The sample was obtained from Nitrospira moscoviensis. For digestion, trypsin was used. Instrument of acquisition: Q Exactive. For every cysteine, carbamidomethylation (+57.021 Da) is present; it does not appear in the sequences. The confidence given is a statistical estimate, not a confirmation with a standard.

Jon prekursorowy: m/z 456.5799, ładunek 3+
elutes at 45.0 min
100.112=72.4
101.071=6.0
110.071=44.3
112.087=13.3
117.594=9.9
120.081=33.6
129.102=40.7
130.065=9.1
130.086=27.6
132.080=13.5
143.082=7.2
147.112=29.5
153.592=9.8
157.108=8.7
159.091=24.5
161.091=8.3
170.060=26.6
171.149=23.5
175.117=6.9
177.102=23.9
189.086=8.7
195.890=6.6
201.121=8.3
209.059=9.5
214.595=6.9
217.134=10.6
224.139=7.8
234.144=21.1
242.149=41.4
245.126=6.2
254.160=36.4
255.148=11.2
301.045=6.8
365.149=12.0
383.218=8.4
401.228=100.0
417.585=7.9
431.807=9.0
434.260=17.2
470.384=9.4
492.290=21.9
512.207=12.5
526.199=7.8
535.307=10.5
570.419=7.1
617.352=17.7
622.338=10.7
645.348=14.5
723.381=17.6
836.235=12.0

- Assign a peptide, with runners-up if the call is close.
  RPFPFTSTSLSK (confident, 99%)

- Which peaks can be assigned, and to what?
  112.087 immonium R-NH3, 120.081 immonium F, 129.102 y1-H2O+, 130.086 y1-NH3+, 147.112 y1+, 234.144 y2+, 254.160 b2+, 383.218 b3-H2O+, 401.228 b3+, 434.260 y4+, 535.307 y5+, 617.352 a5+, 622.338 y6+, 645.348 b5+, 723.381 y7+

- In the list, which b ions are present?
  b2, b3 and b5.